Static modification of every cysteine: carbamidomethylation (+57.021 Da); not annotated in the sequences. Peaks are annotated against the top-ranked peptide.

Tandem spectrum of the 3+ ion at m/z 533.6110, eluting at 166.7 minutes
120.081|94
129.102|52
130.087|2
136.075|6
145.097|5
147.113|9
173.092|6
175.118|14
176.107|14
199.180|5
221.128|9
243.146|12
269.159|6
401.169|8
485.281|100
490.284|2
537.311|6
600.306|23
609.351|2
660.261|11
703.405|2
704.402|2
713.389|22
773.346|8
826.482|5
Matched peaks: [(175.118, "y1 +R"), (485.281, "y4 +PVN"), (243.146, "y4++"), (600.306, "y5 +D"), (713.389, "y6 +L"), (826.482, "y7 +I"), (660.261, "b6"), (773.346, "b7 +I")]
Rank 1: MQDDAVIILDPVNR, very likely
Mods: none | Calculated mass: 1597.8134 Da | Intensity explained: 46% | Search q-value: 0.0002 | Protein's organism: Pseudomonas putida | Residues the ladder does not order: M1-V6, P11-N13

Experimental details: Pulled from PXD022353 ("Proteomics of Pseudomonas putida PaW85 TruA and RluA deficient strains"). The biological source of the sample is Pseudomonas putida KT2440. Conditions of this sample: strain: PaW85 (KT2440 isogenic); material: whole cells; genotype: wild type; medium: M9 glucose + casamino acids; time: mid-log phase. Digestion was done with trypsin. The mass spectrometer used for acquisition was LTQ Orbitrap XL.